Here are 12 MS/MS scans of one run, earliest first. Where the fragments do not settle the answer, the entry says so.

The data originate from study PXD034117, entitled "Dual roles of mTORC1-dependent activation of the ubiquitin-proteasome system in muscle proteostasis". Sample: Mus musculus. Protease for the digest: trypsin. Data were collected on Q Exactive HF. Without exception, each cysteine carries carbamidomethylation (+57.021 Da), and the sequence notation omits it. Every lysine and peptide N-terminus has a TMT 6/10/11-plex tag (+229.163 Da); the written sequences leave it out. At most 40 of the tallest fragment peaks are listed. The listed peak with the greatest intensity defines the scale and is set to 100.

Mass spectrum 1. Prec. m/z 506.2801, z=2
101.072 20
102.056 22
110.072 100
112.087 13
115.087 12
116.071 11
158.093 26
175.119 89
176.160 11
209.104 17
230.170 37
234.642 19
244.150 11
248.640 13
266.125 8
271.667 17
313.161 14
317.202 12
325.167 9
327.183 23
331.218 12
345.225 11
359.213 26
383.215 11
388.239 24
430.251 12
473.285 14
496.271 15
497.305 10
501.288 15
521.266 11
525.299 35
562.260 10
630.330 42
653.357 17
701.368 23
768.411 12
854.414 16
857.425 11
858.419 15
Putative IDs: unidentified
Neutral mass: 1010.546 Da

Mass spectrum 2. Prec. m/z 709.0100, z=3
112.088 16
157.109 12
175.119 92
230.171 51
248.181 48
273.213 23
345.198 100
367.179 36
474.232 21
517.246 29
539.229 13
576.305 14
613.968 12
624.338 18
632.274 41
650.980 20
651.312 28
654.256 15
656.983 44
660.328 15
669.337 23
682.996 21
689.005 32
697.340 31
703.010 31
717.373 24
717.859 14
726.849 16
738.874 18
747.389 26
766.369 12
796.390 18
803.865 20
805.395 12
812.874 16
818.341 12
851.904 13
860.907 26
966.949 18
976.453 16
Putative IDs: no confident match
Neutral mass: 2124.008 Da

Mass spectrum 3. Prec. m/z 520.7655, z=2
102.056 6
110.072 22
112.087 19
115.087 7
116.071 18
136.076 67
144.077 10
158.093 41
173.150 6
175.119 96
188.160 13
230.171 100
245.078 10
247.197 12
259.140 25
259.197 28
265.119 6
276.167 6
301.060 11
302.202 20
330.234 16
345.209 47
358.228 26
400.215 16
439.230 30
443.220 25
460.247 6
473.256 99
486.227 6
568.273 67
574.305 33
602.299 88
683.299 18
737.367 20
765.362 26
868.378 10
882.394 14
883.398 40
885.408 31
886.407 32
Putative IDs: not identified
Neutral mass: 1039.516 Da

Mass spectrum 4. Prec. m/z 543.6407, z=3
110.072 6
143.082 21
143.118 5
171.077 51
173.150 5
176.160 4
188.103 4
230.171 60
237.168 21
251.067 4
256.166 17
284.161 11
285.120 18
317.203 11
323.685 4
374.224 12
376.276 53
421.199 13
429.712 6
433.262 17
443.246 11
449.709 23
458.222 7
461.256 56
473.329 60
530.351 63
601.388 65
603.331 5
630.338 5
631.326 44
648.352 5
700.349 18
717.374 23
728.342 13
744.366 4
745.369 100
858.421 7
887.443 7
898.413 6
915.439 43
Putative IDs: no reliable match
Neutral mass: 1627.900 Da

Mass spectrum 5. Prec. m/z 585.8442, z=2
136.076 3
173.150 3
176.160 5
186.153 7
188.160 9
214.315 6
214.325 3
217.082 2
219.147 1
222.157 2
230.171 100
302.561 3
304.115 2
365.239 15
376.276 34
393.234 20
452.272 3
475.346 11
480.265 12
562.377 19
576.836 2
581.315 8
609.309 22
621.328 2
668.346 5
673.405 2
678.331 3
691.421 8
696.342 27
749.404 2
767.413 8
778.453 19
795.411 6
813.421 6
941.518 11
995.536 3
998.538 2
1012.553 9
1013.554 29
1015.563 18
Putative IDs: not identified
Neutral mass: 1169.674 Da

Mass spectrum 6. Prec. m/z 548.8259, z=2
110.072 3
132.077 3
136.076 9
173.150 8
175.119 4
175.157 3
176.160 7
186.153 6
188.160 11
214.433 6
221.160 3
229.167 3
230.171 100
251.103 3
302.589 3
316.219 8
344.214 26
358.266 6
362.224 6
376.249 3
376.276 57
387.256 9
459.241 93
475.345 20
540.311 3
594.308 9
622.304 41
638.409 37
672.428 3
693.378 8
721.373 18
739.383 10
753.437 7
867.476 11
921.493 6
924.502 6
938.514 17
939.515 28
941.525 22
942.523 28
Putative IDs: unknown
Neutral mass: 1095.637 Da

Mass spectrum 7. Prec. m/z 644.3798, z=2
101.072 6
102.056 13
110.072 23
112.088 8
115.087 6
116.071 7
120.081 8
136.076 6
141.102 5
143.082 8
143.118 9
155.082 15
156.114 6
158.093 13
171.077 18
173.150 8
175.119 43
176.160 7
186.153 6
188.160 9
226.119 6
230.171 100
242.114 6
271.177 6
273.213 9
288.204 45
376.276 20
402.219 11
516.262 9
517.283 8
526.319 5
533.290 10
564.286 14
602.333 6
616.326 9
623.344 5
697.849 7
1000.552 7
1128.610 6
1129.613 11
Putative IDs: unidentified
Neutral mass: 1286.745 Da

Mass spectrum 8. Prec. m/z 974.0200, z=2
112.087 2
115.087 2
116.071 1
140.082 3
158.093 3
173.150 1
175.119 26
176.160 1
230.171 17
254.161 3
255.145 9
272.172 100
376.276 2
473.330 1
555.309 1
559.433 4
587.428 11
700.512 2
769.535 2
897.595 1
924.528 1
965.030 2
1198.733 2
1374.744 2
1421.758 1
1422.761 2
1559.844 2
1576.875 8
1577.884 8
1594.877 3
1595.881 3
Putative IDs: no reliable match
Neutral mass: 1946.025 Da

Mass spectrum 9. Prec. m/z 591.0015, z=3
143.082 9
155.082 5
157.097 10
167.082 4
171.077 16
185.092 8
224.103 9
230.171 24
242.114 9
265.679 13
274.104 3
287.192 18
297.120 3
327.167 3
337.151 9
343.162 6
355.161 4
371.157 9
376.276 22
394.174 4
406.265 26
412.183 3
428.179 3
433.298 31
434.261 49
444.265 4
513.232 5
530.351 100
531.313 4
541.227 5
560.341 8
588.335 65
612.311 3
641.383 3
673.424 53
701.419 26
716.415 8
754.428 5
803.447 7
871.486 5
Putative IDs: none found
Neutral mass: 1769.983 Da

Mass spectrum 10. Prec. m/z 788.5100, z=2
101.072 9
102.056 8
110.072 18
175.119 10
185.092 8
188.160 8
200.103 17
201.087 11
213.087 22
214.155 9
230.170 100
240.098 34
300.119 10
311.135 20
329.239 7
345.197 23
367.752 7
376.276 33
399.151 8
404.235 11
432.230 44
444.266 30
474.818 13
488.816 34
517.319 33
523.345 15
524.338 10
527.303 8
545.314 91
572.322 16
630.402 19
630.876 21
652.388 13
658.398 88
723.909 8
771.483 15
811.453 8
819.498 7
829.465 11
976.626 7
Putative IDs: unidentified
Neutral mass: 1575.005 Da

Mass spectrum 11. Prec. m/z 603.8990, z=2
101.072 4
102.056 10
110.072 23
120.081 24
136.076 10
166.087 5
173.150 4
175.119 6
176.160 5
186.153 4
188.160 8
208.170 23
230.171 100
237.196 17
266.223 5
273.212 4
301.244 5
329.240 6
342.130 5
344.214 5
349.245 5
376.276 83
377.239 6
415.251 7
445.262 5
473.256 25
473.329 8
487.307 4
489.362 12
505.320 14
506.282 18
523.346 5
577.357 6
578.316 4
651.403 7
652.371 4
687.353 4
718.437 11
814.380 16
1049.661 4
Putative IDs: not identified
Neutral mass: 1205.783 Da

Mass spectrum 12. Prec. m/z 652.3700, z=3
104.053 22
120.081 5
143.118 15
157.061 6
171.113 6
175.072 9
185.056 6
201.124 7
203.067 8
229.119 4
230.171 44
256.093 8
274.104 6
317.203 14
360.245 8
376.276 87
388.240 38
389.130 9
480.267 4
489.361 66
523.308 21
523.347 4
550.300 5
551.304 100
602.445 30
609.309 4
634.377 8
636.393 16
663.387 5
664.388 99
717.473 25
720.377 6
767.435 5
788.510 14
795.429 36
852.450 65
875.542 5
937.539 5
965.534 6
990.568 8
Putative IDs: not identified
Neutral mass: 1954.088 Da
Several fragments fit a peptide of similar m/z: SAYLMGLNSADLLK, 3+, precursor 652.04. Ions: y1 376.28, b2 388.24, y2 489.36, b3 551.30, y3 602.45, b4 664.39, y4 717.47, y5 788.51, b5 795.43, b6 852.45, y6 875.54, b7 965.53